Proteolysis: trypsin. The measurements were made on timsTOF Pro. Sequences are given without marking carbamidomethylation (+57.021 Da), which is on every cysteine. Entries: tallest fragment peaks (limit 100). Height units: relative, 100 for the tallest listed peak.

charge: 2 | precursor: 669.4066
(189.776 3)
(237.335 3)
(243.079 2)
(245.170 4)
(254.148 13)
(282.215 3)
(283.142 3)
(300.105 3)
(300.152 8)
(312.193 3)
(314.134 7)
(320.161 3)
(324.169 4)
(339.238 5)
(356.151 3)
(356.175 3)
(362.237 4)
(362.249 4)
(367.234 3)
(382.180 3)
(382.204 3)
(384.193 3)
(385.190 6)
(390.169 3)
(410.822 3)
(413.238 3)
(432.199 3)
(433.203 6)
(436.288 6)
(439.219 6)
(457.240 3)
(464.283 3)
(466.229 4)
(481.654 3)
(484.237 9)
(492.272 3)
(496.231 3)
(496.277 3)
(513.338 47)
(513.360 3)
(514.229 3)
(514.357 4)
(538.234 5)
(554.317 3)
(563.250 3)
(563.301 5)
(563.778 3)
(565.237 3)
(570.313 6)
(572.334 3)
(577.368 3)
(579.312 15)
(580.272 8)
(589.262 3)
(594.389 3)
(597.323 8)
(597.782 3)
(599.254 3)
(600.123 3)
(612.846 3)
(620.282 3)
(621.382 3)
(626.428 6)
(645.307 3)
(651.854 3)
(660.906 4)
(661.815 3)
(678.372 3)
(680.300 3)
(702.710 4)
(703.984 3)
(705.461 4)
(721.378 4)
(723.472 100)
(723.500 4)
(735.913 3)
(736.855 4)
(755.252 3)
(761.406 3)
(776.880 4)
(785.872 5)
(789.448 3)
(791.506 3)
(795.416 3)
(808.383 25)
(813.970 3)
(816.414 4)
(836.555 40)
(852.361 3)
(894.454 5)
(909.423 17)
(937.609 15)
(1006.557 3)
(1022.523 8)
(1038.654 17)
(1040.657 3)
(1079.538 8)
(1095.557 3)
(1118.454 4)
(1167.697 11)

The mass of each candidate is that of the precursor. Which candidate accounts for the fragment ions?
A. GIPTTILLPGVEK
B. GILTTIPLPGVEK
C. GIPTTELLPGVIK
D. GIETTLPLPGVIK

Select D (GIETTLPLPGVIK).

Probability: 99%
Peak assignments: 513.338 is y5, 626.428 is y6 +L, 723.472 is y7 +P, 362.237 is y7 2+, 836.555 is y8 +L, 937.609 is y9 +T, 1038.654 is y10 +T, 1167.697 is y11 +E, 300.152 is b3 +GIE, 484.237 is b5-H2O, 597.323 is b6-H2O, 254.148 is internal PGV, 312.193 is internal TLP, 367.234 is internal LPGV, 413.238 is internal TTLP, 464.283 is internal PLPGV, 577.368 is internal PLPGVI
Likely interfering peptide: EMGLTDLFEER (2+), giving 433.203 is y3, 580.272 is y4, 808.383 is y6, 1079.538 is y9